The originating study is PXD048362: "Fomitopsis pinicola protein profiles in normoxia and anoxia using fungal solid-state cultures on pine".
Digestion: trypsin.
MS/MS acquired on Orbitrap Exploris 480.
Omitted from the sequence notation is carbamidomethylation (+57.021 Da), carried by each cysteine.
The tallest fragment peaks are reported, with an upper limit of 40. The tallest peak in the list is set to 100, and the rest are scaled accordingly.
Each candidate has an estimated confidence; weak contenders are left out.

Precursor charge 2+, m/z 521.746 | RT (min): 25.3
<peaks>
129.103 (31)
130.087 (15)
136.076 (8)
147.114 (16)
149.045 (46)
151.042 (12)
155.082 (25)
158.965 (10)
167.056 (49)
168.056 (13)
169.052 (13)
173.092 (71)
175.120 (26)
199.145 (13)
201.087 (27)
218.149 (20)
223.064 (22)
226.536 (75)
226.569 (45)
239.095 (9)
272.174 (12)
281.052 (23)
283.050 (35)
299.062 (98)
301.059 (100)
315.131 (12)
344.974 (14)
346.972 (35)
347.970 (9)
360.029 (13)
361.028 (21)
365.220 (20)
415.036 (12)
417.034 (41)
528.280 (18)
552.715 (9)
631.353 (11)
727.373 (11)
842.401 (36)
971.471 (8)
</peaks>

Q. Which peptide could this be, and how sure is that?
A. AEDAQYFAK - very strong, 99%

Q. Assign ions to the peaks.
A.
y1-H2O	129.103
y1-NH3	130.087
Y immonium	136.076
y1	147.114
a2	173.092
b2	201.087
y2	218.149
internal DAQ	315.131
y3	365.220
y4	528.280
y6	727.373
y7	842.401

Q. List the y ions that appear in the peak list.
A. y1, y2, y3, y4, y6 and y7.

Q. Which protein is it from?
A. ARM repeat-containing protein (DAEQUDRAFT_814571, A0A165LZ85, Daedalea quercina), residues 303 to 311 (shared; other genes: 1).